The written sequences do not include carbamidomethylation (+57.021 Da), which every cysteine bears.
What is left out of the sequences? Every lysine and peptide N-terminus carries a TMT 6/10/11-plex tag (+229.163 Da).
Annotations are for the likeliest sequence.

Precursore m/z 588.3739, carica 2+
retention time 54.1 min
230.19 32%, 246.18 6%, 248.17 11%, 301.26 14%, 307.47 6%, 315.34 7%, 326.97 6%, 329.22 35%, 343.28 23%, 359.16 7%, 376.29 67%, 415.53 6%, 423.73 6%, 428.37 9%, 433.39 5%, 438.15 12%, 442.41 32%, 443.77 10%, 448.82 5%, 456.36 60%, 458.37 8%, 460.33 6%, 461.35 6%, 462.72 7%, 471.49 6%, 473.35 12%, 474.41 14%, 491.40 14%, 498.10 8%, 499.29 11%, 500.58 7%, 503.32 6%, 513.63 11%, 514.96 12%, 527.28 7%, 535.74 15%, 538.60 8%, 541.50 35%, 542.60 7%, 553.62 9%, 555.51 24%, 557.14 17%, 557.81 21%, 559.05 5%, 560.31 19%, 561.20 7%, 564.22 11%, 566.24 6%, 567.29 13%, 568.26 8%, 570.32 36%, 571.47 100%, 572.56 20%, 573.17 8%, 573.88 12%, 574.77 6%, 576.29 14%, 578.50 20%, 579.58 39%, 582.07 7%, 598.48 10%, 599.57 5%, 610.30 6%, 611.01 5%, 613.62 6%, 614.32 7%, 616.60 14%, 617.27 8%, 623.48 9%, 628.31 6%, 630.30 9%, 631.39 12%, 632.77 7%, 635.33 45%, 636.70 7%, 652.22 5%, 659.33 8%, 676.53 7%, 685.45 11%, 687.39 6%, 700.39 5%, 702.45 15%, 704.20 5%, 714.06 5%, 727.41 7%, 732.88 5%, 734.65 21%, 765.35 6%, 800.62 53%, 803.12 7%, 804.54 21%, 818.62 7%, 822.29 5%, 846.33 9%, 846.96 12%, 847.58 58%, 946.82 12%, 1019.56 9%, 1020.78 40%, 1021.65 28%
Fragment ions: 376.29 -> y(1) +K | 491.40 -> y(2) +D | 578.50 -> y(3) +S | 635.33 -> y(4) +G | 734.65 -> y(5) +V | 847.58 -> y(6) +L | 329.22 -> b(1) +V | 442.41 -> b(2) +L | 541.50 -> b(3) +V | 598.48 -> b(4) +G | 685.45 -> b(5) +S | 800.62 -> b(6) +D | 473.35 -> y(2)-H2O | 474.41 -> y(2)-NH3 | 560.31 -> y(3)-H2O | 301.26 -> a(1) | 513.63 -> a(3) | 579.58 -> parent-H2O++ | 542.60 -> b(3) M+1 | 561.20 -> y(3)-H2O M+1 | 599.57 -> b(4) M+1
First choice: VLVGSDK [0.99]
Chemical formula: C47[13C]8H96N10[15N]2O15; Precursor mass error: +0.4 ppm; Explained intensity: 36%; Species: Mus musculus; Stretches of unproven order: none

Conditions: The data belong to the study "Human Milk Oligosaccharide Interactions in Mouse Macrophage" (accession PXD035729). Sample origin: Mus musculus. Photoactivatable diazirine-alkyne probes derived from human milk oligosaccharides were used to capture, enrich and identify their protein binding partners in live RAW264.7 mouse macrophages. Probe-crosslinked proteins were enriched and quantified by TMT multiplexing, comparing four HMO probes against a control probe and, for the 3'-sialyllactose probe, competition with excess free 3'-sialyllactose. Recorded for this sample: strain: RAW 264.7; material: macrophage cells; extract: streptavidin enrichment of probe-crosslinked proteins. The digest was prepared with trypsin. Dissociation method: CID. Fragments were measured at unit resolution, so match them within 0.5 m/z.